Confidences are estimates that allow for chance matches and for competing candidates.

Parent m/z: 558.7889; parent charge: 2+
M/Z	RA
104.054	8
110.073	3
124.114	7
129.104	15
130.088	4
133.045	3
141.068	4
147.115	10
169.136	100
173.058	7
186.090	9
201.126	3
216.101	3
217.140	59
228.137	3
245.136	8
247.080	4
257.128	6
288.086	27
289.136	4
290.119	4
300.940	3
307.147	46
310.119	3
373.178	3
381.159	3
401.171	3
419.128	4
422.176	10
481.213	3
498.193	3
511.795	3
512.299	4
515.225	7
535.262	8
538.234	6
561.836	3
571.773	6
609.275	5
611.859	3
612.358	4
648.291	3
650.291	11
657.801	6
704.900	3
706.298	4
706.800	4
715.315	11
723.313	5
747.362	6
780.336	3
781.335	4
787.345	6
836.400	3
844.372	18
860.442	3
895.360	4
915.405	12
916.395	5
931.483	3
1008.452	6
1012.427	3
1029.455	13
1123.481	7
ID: ANALVDDVN[+0.9840]GK 60%
Neutral mass: 1115.563 Da
Peak annotations: y1-H2O = 129.104, y1-NH3 = 130.088, y1 = 147.115, b2 = 186.090, b3 = 257.128, y6 = 648.291, y7 = 747.362, y8 = 860.442, y9 = 931.483

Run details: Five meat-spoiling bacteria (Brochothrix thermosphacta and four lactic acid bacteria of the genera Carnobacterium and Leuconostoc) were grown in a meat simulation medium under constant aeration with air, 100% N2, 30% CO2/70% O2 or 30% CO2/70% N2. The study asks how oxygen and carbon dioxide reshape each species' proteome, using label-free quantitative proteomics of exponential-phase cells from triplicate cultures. Peptides were produced with trypsin as the protease. Spectra from Q Exactive HF-X, fragmentation method HCD.